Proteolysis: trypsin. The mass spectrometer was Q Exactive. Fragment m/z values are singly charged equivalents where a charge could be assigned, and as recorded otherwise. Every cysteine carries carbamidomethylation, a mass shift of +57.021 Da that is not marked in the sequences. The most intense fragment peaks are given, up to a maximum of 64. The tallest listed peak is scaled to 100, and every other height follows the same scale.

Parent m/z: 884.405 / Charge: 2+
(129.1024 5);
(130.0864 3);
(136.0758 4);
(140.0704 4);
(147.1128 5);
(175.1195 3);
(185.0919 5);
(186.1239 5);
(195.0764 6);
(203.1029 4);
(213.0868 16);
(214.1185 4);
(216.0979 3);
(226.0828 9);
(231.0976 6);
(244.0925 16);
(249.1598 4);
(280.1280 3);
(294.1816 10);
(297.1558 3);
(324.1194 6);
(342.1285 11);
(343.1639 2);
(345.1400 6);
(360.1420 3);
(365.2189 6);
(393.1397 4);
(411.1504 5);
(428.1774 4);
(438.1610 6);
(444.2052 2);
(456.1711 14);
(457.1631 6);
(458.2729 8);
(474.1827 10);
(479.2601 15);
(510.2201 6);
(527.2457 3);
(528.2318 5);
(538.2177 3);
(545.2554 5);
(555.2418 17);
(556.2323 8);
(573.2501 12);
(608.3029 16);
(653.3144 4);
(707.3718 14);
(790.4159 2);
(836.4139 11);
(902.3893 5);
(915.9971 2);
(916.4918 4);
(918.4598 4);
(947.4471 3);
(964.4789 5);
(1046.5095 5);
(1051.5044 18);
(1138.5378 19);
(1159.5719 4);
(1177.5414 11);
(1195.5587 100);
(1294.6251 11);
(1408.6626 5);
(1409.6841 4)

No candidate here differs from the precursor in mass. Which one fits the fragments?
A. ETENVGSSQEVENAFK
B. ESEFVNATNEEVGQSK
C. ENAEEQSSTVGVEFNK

Choice A, ETENVGSSQEVENAFK. Matched b and y ions: 17 for A, 1 for B and 2 for C.

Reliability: confident, 99%
Ions assigned: 1195.5587 [y_11] | 1138.5378 [y_10] | 1051.5044 [y_9] | 555.2418 [b_5-H2O] | 244.0925 [int EN] | 608.3029 [y_5] | 213.0868 [b_2-H2O] | 479.2601 [y_4] | 456.1711 [b_4-H2O] | 707.3718 [y_6] | 573.2501 [b_5] | 342.1285 [b_3-H2O] | 836.4139 [y_7] | 1294.6251 [y_12] | 1177.5414 [y_11-H2O] | 474.1827 [b_4] | 294.1816 [y_2] | 226.0828 [int EN-H2O] | 231.0976 [b_2] | 345.1400 [int TEN] | 365.2189 [y_3] | 545.2554 [a_5] | 186.1239 [int NV-CO] | 964.4789 [y_8] | 147.1128 [y_1] | 1408.6626 [y_13] | 129.1024 [y_1-H2O] | 214.1185 [int NV] | 203.1029 [a_2] | 130.0864 [y_1-NH3] | 216.0979 [int SQ] | 360.1420 [b_3] | 947.4471 [y_8-NH3] | 444.2052 [int TENV] | 343.1639 [int ENV]